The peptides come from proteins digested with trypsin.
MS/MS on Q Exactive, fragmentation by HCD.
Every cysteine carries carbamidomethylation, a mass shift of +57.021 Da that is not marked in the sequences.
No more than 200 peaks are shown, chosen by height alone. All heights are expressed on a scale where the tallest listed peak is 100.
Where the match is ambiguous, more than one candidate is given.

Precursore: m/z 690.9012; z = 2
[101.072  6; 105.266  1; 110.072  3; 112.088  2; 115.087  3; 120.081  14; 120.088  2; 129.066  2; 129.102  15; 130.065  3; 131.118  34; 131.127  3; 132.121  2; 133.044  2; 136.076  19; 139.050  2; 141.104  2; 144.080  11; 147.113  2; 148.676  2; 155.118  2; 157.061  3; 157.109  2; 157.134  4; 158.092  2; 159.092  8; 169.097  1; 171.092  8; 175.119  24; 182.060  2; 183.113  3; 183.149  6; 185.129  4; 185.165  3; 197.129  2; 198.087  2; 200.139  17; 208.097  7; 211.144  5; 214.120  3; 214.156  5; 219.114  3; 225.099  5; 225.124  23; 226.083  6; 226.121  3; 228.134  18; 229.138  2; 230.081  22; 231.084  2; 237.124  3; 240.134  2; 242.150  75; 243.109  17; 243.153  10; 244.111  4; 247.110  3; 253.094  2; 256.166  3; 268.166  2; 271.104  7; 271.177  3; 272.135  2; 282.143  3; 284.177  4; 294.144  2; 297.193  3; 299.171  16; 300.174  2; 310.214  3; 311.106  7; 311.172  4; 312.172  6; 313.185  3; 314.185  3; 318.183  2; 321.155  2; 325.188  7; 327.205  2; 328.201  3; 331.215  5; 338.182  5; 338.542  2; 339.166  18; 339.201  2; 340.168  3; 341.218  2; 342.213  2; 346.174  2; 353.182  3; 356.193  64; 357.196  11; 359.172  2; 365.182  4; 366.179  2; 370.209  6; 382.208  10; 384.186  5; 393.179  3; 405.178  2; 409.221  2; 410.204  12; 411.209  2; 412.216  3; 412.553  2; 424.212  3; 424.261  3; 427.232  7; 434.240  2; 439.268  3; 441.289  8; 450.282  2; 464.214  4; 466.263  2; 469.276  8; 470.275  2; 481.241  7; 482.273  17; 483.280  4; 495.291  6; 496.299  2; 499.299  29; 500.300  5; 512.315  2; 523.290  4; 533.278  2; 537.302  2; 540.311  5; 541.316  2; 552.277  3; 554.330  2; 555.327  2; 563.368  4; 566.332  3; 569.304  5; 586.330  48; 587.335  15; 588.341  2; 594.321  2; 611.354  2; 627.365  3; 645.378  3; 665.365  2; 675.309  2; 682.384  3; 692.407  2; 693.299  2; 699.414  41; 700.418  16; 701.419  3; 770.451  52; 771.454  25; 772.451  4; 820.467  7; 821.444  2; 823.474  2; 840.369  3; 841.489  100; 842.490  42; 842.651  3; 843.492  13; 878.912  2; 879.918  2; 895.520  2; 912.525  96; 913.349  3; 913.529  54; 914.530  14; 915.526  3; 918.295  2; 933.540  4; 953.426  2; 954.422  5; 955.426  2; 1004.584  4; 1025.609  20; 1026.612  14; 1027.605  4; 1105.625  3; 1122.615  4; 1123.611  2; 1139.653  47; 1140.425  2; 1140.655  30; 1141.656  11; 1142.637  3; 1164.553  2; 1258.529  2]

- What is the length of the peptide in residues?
  Residues: 14.

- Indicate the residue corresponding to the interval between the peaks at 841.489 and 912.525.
  Peak-to-peak difference 71.036; matches alanine (A), residue mass 71.037.

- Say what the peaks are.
  y(1)+ +R = 175.119, y(5)+ = 499.299, y(6)+ +S = 586.330, y(7)+ +L = 699.414, y(8)+ +A = 770.451, y(9)+ +A = 841.489, y(10)+ +A = 912.525, y(11)+ +L = 1025.609, y(12)+ +N = 1139.653, b(2)+ +LQ = 242.150, b(3)+ +N = 356.193, b(4)+ +L = 469.276, b(5)+ +A = 540.311, b(6)+ +A = 611.354, b(7)+ +A = 682.384, y(1)-H2O+ = 157.109, y(1)-NH3+ = 158.092, y(3)-NH3+ = 314.185, y(5)-NH3+ = 482.273, y(6)-NH3+ = 569.304, y(9)-H2O+ = 823.474, b(2)-NH3+ = 225.124, b(3)-H2O+ = 338.182, b(3)-NH3+ = 339.166, b(5)-NH3+ = 523.290, b(6)-NH3+ = 594.321, b(7)-NH3+ = 665.365, a(2)+ = 214.156, a(3)+ = 328.201, int. AG = 129.066, int. PA-CO = 141.104, int. LA-CO = 157.134, int. PA = 169.097, int. LA = 185.129, int. NL-CO = 200.139, int. AAA = 214.120, int. PAG = 226.121, int. NL = 228.134, int. QN = 243.109, int. LAA = 256.166, int. NLA = 299.171, int. PAGV = 325.188, int. LAAA = 327.205, int. NLAA = 370.209, int. QNLA = 427.232, imm(Q) = 101.072, imm(R-NH3) = 112.088, int. NL isotope = 229.138, b(2)+ isotope = 243.153, int. QN isotope = 244.111, int. NLA isotope = 300.174, b(3)-NH3+ isotope = 340.168, b(3)+ isotope = 357.196, b(4)+ isotope = 470.275, y(5)-NH3+ isotope = 483.280, y(5)+ isotope = 500.300, b(5)+ isotope = 541.316, y(6)+ isotope = 587.335, y(6)+ 2nd isotope = 588.341, y(7)+ isotope = 700.418, y(7)+ 2nd isotope = 701.419, y(8)+ isotope = 771.454, y(8)+ 2nd isotope = 772.451, y(9)+ isotope = 842.490, y(9)+ 2nd isotope = 843.492, y(10)+ isotope = 913.529, y(10)+ 2nd isotope = 914.530, y(10)+ 3rd isotope = 915.526, y(11)+ isotope = 1026.612, y(12)+ isotope = 1140.655, y(12)+ 2nd isotope = 1141.656

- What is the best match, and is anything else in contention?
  {"LQNLAAALSPAGVR": 0.99}

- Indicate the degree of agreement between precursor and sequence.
  The error is -0.5 ppm, given a calculated m/z of 690.9015.